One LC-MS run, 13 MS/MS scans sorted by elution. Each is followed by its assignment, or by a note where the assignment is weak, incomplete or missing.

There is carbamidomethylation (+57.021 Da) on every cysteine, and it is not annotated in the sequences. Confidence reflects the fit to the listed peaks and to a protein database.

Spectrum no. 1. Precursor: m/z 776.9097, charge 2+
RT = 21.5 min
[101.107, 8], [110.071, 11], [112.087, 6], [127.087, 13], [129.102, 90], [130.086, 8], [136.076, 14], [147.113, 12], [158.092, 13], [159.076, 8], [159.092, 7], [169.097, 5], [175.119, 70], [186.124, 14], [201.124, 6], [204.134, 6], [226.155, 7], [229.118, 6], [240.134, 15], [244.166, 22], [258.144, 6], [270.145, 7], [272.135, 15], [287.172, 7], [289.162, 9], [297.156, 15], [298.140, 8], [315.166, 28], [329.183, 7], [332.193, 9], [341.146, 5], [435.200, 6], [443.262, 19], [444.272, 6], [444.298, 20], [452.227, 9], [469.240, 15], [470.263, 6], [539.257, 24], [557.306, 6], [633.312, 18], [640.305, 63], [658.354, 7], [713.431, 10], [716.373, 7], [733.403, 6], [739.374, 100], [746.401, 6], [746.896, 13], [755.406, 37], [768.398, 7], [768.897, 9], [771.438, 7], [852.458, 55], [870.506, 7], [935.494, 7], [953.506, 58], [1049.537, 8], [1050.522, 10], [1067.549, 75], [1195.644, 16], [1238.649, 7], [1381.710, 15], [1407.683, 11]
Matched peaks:
imm(K)	101.107
imm(R-NH3)	112.087
imm(Y)	136.076
y1-NH3	158.092
y1	175.119
internal VT	201.124
internal EK-H2O	240.134
internal EK	258.144
y2-NH3	272.135
y2	289.162
internal GEK-H2O	297.156
internal GEK	315.166
internal NTI	329.183
b3-NH3	341.146
y3-NH3	435.200
y3	452.227
b4-NH3	469.240
y4	539.257
y5	640.305
y6	739.374
prec-NH3²⁺	768.398
prec-NH3²⁺ 13C	768.897
y7	852.458
y8-H2O	935.494
y8	953.506
y9-H2O	1049.537
y9-NH3	1050.522
y9	1067.549
y10	1195.644
y12	1381.710
Best match: [+43.0058]-KGEKNTIVTSYNR (65%); alternatively KGEK[+43.0058]NTIVTSYNR (35%)
Same sequence; the site is what is uncertain.

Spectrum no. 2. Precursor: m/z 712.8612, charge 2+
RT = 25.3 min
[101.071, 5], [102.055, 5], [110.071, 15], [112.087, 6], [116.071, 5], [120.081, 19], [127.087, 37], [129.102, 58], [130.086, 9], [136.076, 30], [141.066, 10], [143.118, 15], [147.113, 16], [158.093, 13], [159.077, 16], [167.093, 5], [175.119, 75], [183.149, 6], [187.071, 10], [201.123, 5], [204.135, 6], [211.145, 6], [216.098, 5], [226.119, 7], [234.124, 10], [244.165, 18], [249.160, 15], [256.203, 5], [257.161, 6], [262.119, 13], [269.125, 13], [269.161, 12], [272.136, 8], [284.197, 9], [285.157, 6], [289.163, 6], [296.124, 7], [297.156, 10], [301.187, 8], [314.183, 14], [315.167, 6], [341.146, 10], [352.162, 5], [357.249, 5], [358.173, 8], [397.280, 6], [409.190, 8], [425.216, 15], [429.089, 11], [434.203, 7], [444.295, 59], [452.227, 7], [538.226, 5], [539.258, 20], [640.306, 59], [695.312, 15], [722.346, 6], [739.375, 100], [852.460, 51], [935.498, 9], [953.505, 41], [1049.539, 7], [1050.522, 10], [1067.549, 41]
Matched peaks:
imm(E)	102.055
imm(R-NH3)	112.087
imm(Y)	136.076
y1-NH3	158.093
y1	175.119
internal VT	201.123
internal NT	216.098
y2-NH3	272.136
y2	289.163
b3-NH3	341.146
b3	358.173
y3	452.227
y4	539.258
y5	640.306
y6-NH3	722.346
y6	739.375
y7	852.460
y8-H2O	935.498
y8	953.505
y9-H2O	1049.539
y9-NH3	1050.522
y9	1067.549
Best match: [+43.0058]-GEKNTIVTSYNR (98%)
Calculated mass: 1423.7056 Da | Backbone bonds with an ion: 9 of 11

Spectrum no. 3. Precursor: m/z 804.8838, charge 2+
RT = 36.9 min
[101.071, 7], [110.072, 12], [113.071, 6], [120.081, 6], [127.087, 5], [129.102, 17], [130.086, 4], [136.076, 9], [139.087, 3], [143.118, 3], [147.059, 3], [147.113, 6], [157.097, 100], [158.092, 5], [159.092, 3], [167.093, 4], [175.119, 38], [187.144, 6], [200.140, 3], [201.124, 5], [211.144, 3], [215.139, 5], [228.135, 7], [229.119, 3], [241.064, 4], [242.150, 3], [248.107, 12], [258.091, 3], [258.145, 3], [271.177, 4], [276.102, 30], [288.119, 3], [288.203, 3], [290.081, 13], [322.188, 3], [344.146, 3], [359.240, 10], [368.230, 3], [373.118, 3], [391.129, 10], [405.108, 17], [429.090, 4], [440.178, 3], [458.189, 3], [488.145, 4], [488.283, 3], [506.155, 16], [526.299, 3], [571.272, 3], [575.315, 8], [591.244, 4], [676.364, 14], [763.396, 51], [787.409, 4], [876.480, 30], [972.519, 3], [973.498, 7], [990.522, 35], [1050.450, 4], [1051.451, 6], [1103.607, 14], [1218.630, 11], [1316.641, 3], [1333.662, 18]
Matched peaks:
y1-NH3	158.092
y1	175.119
internal LN-CO	200.140
internal LS	201.124
internal LN	228.135
internal DL	229.119
a2	248.107
b2-H2O	258.091
y2-NH3	271.177
b2	276.102
internal SEA	288.119
y2	288.203
internal DDL	344.146
y3	359.240
b3-H2O	373.118
b3	391.129
internal DDLN	458.189
b4-H2O	488.145
y4	488.283
b4	506.155
y5	575.315
y6	676.364
y7	763.396
y8	876.480
y9-H2O	972.519
y9-NH3	973.498
y9	990.522
y10	1103.607
y11	1218.630
y12-NH3	1316.641
y12	1333.662
Best match: [+43.0058]-TMDDLNLSTSEALR (99%)
Calculated mass: 1607.7461 Da | Backbone bonds with an ion: 12 of 13

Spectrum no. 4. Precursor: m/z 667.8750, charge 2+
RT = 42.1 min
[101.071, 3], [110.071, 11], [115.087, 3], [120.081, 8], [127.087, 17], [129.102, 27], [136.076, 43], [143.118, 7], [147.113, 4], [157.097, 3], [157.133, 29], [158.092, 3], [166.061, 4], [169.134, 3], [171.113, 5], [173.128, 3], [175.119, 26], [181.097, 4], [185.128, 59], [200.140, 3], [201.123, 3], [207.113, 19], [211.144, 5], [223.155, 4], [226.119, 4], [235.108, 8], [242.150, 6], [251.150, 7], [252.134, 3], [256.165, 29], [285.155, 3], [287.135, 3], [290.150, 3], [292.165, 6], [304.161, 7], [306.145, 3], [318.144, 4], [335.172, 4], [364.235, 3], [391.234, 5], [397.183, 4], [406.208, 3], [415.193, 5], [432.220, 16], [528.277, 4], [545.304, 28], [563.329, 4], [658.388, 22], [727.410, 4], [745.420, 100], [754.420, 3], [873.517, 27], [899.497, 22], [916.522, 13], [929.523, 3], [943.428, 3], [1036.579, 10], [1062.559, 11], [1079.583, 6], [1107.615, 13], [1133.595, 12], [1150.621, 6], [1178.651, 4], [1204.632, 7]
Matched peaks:
imm(Q)	101.071
imm(Y)	136.076
a2	157.133
y1-NH3	158.092
internal SI-CO	173.128
y1	175.119
b2	185.128
internal SI	201.123
internal AY-CO	207.113
internal AY	235.108
internal LQ	242.150
b3	256.165
y2-NH3	287.135
y2	304.161
internal AAY	306.145
internal YK[+43.0058]	335.172
internal AYK[+43.0058]	406.208
y3-NH3	415.193
y3	432.220
y4-NH3	528.277
y4	545.304
y5	658.388
y6-H2O	727.410
y6	745.420
y7-NH3	899.497
y7	916.522
y8-NH3	1062.559
y8	1079.583
y9-NH3	1133.595
y9	1150.621
y10-NH3	1204.632
Best match: IAAYK[+43.0058]SILQER (98%)
Calculated mass: 1333.7354 Da | Backbone bonds with an ion: 9 of 10

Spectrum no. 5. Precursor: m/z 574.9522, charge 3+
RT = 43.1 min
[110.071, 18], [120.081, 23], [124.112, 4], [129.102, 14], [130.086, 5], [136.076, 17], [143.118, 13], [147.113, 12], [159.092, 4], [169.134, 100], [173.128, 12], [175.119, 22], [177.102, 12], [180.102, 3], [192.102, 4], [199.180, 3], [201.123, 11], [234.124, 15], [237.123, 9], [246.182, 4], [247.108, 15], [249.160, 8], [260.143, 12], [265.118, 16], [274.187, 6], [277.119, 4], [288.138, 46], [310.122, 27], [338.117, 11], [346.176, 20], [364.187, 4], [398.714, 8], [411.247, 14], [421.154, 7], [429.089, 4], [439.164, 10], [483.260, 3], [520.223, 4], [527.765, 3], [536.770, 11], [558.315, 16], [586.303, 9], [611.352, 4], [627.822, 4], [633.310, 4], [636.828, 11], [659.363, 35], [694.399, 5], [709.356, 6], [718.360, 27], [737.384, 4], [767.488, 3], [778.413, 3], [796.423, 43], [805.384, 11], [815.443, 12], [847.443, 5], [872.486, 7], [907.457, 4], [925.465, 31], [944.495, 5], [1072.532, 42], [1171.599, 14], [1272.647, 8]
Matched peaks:
imm(H)	110.071
imm(F)	120.081
a1	129.102
imm(Y)	136.076
internal TV-CO	173.128
y1	175.119
internal TV	201.123
internal YT-CO	237.123
internal YT-H2O	247.108
a2	260.143
internal YT	265.118
y2	274.187
internal FE	277.119
b2	288.138
internal YTV-H2O	346.176
internal YTV	364.187
y6²⁺	398.714
y3	411.247
y8-H2O²⁺	527.765
y8²⁺	536.770
y4	558.315
y9²⁺	586.303
y10-H2O²⁺	627.822
b5-H2O	633.310
y10²⁺	636.828
y5	659.363
y11-H2O²⁺	709.356
y11²⁺	718.360
y6-H2O	778.413
y6	796.423
y7-H2O	907.457
y7	925.465
y8	1072.532
y9	1171.599
y10	1272.647
Best match: [+43.0058]-IMYTVFEHTFHVR (99%)
Calculated mass: 1721.8348 Da | Backbone bonds with an ion: 11 of 12

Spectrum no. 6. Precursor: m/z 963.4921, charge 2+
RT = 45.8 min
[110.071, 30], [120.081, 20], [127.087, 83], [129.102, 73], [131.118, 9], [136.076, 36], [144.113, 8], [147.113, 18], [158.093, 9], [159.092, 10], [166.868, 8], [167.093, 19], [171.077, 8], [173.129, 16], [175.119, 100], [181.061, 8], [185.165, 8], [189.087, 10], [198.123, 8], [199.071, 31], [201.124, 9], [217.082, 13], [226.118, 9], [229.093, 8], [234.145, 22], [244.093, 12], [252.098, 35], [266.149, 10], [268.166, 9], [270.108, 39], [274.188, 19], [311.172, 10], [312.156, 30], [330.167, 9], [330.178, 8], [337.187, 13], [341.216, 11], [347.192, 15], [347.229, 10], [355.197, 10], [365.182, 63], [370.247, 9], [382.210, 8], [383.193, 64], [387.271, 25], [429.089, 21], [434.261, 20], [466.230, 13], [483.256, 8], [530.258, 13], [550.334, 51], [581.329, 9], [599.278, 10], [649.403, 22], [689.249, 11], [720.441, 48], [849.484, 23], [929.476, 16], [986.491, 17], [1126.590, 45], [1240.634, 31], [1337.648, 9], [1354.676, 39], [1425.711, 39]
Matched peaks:
imm(Y)	136.076
y1-NH3	158.093
internal SL-CO	173.129
y1	175.119
a2	189.087
b2-H2O	199.071
internal SL	201.124
b2	217.082
internal NN	229.093
internal NE	244.093
y2	274.188
b3-H2O	312.156
b3	330.167
y3-NH3	370.247
y3	387.271
b4-H2O	483.256
y4	550.334
y5	649.403
y6	720.441
y7	849.484
y9	1126.590
y10	1240.634
y11-NH3	1337.648
y11	1354.676
y12	1425.711
Best match: ESLK[+43.0058]ANNYNEAVYLVR (99%)
Calculated mass: 1924.9643 Da | Backbone bonds with an ion: 13 of 15

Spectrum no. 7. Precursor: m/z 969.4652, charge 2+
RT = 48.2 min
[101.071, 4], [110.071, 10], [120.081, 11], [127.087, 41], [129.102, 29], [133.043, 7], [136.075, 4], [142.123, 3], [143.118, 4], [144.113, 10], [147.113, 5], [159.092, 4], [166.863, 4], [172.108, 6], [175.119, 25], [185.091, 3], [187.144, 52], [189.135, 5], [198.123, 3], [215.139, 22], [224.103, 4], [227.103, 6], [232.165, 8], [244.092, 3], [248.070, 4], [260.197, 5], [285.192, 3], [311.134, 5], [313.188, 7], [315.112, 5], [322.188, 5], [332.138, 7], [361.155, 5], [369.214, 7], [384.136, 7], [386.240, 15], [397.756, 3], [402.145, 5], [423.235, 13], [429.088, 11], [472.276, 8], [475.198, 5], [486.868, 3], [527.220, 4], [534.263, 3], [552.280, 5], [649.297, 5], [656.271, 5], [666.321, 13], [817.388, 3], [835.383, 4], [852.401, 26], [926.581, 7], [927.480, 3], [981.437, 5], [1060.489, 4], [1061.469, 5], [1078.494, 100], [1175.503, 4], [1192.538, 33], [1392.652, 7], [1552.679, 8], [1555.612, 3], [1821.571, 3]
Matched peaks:
imm(F)	120.081
imm(C(cam))	133.043
imm(W)	159.092
y1	175.119
internal PE	227.103
internal NE	244.092
internal CS	248.070
y2	322.188
internal CSL	361.155
b3-NH3	369.214
b3	386.240
y3	423.235
internal CSLN	475.198
y4-H2O	534.263
y4	552.280
y5-NH3	649.297
internal PEWNE	656.271
y5	666.321
y6	852.401
y7	981.437
y8-H2O	1060.489
y8-NH3	1061.469
y8	1078.494
y9-NH3	1175.503
y9	1192.538
y11	1392.652
y12	1552.679
Best match: [+43.0058]-TIKCSLNPEWNETFR (95%)
Calculated mass: 1936.9101 Da | Backbone bonds with an ion: 11 of 14

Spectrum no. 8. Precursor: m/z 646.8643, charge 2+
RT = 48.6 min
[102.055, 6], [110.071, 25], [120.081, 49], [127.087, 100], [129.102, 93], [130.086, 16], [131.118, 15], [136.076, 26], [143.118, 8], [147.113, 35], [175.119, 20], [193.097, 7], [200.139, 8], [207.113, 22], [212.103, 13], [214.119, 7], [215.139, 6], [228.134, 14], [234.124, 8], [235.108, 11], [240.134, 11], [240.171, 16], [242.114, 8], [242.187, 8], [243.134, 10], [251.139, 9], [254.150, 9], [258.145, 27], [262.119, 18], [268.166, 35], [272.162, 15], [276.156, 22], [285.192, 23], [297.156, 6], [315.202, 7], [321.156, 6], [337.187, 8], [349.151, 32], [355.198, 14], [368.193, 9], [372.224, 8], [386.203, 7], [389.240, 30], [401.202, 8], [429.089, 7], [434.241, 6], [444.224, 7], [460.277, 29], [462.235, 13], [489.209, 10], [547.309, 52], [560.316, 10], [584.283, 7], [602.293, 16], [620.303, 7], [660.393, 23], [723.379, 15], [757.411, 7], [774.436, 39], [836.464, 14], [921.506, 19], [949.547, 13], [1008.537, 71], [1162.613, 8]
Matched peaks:
imm(E)	102.055
imm(F)	120.081
a1	129.102
y1-NH3	130.086
y1	147.113
internal NL-CO	200.139
internal SF-CO	207.113
internal LE-CO	215.139
internal NL	228.134
internal FN-CO	234.124
internal SF	235.108
internal LE	243.134
internal LSA-H2O	254.150
y2-H2O	258.145
internal FN	262.119
b2-NH3	268.166
internal LSA	272.162
y2	276.156
b2	285.192
internal SFN	349.151
b3-NH3	355.198
b3	372.224
internal NLSA	386.203
y3	389.240
internal SALE	401.202
y4	460.277
internal SFNL	462.235
y5	547.309
y6	660.393
y7-NH3	757.411
y7	774.436
y8	921.506
y9	1008.537
Best match: [+43.0058]-LKSFNLSALEK (98%)
Calculated mass: 1291.7136 Da | Backbone bonds with an ion: 9 of 10

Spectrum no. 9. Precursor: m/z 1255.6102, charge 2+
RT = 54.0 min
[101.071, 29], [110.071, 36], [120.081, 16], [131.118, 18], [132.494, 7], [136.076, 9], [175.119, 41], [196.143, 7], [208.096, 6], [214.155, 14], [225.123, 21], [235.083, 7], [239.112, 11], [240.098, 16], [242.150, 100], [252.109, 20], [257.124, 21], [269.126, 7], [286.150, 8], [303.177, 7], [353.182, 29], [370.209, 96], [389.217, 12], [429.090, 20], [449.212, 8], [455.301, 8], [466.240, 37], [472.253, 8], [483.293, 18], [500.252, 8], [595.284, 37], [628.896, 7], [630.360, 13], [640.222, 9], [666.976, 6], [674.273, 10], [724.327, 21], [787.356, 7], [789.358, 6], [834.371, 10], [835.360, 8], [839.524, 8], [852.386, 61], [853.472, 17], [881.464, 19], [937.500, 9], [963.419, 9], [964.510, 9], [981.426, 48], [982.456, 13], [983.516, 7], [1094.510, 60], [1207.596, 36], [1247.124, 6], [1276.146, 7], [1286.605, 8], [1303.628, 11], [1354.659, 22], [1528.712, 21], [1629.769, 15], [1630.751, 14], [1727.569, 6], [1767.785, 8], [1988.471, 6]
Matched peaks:
imm(Q)	101.071
imm(H)	110.071
imm(F)	120.081
imm(Y)	136.076
y1	175.119
internal QL-CO	214.155
internal HT	239.112
internal QL	242.150
internal NH	252.109
internal QQ	257.124
y2-NH3	286.150
y2	303.177
internal QQL	370.209
internal QLF	389.217
y3-NH3	449.212
y3	466.240
y4	595.284
y5	724.327
y6-H2O	834.371
y6-NH3	835.360
y6	852.386
y7-H2O	963.419
y7	981.426
y8	1094.510
y9	1207.596
b10-NH3	1286.605
b10	1303.628
y10	1354.659
Best match: [+43.0058]-LQQLFNHTMFILEQEEYQR (99%)
Calculated mass: 2509.2060 Da | Backbone bonds with an ion: 10 of 18

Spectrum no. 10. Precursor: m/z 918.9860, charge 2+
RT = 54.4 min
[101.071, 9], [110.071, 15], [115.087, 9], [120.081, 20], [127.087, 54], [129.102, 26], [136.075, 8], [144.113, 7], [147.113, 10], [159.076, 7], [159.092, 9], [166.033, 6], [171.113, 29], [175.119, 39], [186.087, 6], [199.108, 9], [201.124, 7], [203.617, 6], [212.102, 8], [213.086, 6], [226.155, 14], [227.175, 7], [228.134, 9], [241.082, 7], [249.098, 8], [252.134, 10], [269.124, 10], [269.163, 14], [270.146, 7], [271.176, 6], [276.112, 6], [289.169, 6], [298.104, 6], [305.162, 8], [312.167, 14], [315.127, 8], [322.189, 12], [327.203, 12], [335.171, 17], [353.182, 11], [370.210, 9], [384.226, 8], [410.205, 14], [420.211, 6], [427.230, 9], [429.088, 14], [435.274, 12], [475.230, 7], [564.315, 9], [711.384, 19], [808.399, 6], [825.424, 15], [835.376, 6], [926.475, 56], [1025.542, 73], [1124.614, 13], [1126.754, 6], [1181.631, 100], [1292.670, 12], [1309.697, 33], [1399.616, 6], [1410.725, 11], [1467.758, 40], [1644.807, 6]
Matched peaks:
imm(Q)	101.071
imm(F)	120.081
internal GT	159.076
y1	175.119
internal QG	186.087
internal VT	201.124
internal PK	226.155
y2-NH3	305.162
y2	322.189
b3-NH3	353.182
b3	370.210
internal PKGT	384.226
b4-NH3	410.205
b4	427.230
y3	435.274
y4	564.315
y5	711.384
y6-NH3	808.399
y6	825.424
y7	926.475
y8	1025.542
y9	1124.614
y10	1181.631
y11-NH3	1292.670
y11	1309.697
y12	1410.725
y13	1467.758
Best match: [+43.0058]-TPKGTQGVVTNFEIFR (98%)
Calculated mass: 1835.9530 Da | Backbone bonds with an ion: 13 of 15

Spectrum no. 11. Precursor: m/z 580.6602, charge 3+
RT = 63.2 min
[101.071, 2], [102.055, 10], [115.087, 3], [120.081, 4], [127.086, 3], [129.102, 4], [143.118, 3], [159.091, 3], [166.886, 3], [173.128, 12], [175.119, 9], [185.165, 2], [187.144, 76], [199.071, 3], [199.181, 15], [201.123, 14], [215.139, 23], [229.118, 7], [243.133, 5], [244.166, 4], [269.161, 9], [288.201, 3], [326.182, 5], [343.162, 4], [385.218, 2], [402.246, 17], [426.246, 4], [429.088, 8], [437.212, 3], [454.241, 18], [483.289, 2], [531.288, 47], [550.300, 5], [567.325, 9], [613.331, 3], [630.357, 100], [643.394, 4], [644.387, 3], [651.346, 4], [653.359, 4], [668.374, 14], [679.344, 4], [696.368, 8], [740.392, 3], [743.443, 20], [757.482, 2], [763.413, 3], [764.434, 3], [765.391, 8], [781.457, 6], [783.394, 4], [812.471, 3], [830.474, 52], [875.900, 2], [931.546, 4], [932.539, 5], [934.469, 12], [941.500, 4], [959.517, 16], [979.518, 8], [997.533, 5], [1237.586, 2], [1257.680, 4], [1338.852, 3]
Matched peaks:
imm(Q)	101.071
imm(E)	102.055
internal SI-CO	173.128
y1	175.119
internal SI	201.123
internal LE-CO	215.139
internal VE	229.118
internal LE	243.133
y2	288.201
internal VEN	343.162
y3-NH3	385.218
y3	402.246
b4	483.289
y4	531.288
y5-NH3	613.331
y5	630.357
b6-NH3	651.346
internal PKGQLE	653.359
b6	668.374
y6	743.443
b7-NH3	764.434
b7	781.457
y7	830.474
y8-H2O	941.500
y8	959.517
b9-H2O	979.518
b9	997.533
y11	1257.680
Best match: [+43.0058]-TLPKGQLESIVENIR (85%); alternatively TLPK[+43.0058]GQLESIVENIR (15%)
Same sequence; the site is what is uncertain.
Calculated mass: 1738.9577 Da | Backbone bonds with an ion: 10 of 14

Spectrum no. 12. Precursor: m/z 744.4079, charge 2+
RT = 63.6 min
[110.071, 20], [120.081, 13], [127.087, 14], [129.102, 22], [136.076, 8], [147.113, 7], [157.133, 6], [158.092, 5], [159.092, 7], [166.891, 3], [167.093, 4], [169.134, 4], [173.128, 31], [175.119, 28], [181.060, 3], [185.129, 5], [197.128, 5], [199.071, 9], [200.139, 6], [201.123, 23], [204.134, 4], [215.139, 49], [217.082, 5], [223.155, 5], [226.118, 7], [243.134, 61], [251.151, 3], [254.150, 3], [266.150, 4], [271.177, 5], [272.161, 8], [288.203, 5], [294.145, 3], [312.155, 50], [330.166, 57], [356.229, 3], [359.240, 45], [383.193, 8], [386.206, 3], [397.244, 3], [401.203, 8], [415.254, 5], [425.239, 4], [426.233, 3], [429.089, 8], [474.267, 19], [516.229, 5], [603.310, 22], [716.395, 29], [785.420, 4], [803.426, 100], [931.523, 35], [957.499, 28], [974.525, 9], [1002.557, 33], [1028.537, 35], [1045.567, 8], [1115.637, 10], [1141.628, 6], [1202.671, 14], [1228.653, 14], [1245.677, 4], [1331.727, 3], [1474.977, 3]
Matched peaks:
internal LA-CO	157.133
y1-NH3	158.092
internal SL-CO	173.128
y1	175.119
internal LA	185.129
internal ES-H2O	199.071
internal SL	201.123
a2	215.139
internal ES	217.082
b2	243.134
internal SLA-H2O	254.150
y2-NH3	271.177
internal SLA	272.161
y2	288.203
b3-H2O	312.155
b3	330.166
internal LAK[+43.0058]	356.229
y3	359.240
internal ESLA	401.203
b4-H2O	425.239
y4	474.267
y5	603.310
y6	716.395
y7-H2O	785.420
y7	803.426
y8-NH3	957.499
y8	974.525
y9-NH3	1028.537
y9	1045.567
y10-NH3	1141.628
y11-NH3	1228.653
y11	1245.677
Best match: IESLAK[+43.0058]SLEDALR (99%)
Calculated mass: 1486.7991 Da | Backbone bonds with an ion: 11 of 12

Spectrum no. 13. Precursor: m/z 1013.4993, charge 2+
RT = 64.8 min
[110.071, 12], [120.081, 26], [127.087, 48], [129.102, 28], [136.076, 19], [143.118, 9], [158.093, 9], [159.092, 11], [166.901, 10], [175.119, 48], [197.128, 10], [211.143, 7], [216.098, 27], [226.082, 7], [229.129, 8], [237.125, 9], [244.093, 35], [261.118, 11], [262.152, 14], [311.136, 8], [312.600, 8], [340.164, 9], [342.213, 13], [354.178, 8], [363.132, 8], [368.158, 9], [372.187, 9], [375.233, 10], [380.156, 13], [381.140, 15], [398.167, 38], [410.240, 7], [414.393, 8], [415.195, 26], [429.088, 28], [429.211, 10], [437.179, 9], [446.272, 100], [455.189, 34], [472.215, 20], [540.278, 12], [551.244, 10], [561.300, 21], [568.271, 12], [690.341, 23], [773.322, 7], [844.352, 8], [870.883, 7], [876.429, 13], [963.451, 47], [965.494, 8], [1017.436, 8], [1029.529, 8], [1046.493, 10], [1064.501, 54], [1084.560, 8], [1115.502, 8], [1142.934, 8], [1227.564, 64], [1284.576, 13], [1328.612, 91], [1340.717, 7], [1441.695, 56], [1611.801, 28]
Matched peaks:
imm(Y)	136.076
y1-NH3	158.093
imm(W)	159.092
y1	175.119
y2	262.152
y3	375.233
b3-NH3	398.167
b3	415.195
y4	446.272
b4-NH3	455.189
b4	472.215
y5	561.300
b5-NH3	568.271
y6	690.341
y7	876.429
y8	963.451
y9-H2O	1046.493
y9	1064.501
y10	1227.564
y11	1328.612
y12	1441.695
y14	1611.801
Best match: [+43.0058]-NEKGLLTYTSWEDALSR (70%); alternatively NEK[+43.0058]GLLTYTSWEDALSR (25%)
Same sequence; the site is what is uncertain.

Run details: The material is from Homo sapiens. Digestion of the proteins employed trypsin. Frag. method: HCD.